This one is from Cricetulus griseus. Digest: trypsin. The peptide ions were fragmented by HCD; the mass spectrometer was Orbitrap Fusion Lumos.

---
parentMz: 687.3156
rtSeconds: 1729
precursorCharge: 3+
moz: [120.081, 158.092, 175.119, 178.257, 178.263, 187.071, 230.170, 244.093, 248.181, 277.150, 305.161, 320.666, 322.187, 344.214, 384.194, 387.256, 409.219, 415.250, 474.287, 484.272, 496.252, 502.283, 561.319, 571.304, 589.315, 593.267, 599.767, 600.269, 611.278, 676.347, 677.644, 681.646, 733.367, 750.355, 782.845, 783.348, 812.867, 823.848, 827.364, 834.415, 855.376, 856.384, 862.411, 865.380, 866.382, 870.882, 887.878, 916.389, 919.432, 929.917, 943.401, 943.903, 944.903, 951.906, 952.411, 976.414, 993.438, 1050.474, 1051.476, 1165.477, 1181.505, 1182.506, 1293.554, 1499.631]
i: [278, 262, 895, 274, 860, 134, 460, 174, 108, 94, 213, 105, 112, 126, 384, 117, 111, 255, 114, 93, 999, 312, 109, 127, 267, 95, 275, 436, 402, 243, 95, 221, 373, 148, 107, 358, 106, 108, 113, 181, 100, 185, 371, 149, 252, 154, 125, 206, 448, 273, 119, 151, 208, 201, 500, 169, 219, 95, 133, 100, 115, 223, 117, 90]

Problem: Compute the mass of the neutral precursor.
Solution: A neutral mass of 2058.925 Da follows from (m/z − 1.00728) × 3.

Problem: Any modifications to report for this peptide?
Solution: Yes, it is modified: a TMT 6/10/11-plex tag on the N-terminus.

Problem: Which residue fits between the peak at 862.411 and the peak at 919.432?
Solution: The observed gap, 57.021, agrees with the residue mass of glycine (G), 57.021.

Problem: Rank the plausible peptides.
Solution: [TMT6plex]-GGASSSGEGMQDRDSSFR, 99%

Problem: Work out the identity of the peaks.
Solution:
175.119 → y1
322.187 → y2
409.219 → y3
496.252 → y4
611.278 → y5
384.194 → y6 2+
599.767 → y10 2+
344.214 → b2
415.250 → b3
502.283 → b4
589.315 → b5
676.347 → b6
733.367 → b7
862.411 → b8
919.432 → b9
1050.474 → b10
1293.554 → b12
782.845 → b14 2+
158.092 → y1-NH3
305.161 → y2-NH3
593.267 → y5-H2O
750.355 → y6-NH3
865.380 → y7-NH3
993.438 → y8-NH3
1181.505 → y10-NH3
484.272 → b4-H2O
571.304 → b5-H2O
387.256 → a3
474.287 → a4
561.319 → a5
834.415 → a8
681.646 → p-NH3 3+
187.071 → GE internal
244.093 → QD internal
120.081 → Imm-F
230.170 → whole tag

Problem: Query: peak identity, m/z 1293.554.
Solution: That's b12 at m/z 1293.554, in other words the first 12 residues (GGASSSGEGMQD), charge 1+.

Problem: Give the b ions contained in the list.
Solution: b2, b3, b4, b5, b6, b7, b8, b9, b10, b12 and b14.

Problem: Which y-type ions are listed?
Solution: y1, y2, y3, y4, y5, y6 and y10.